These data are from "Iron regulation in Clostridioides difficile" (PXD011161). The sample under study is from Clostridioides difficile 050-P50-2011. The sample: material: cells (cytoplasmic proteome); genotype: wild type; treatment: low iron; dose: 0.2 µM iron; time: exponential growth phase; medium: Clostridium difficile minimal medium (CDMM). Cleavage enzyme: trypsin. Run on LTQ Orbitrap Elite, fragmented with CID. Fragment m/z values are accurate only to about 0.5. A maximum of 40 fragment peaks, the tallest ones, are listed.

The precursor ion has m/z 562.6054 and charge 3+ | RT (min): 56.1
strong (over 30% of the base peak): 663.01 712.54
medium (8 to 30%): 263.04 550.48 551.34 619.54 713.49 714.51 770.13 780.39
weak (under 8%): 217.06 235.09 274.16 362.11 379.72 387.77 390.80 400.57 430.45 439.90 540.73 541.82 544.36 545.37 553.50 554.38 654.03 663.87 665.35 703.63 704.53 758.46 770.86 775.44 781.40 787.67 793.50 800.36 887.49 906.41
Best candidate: FDVSDKTIN(deam)DFEVR
Conf.: firm, 98%
Other possibilities: none close
PTMs: deamidation on N9
Error: -0.0 ppm
Backbone bonds with an ion: 9 of 13
Precursor neutral mass: 1684.794 Da
Order not fixed by the main ion series: D5-T7, F11-E12, V13-R14
Fragment ions:
* 274.16 = y2
* 550.48 = y4
* 665.35 = y5
* 780.39 = y6
* 619.54 = y10^2
* 663.01 = y11^2
* 712.54 = y12^2
* 770.13 = y13^2
* 263.04 = b2
* 362.11 = b3
* 793.50 = b7
* 906.41 = b8
* 775.44 = b7-H2O
* 235.09 = a2
* 781.40 = y6 M+1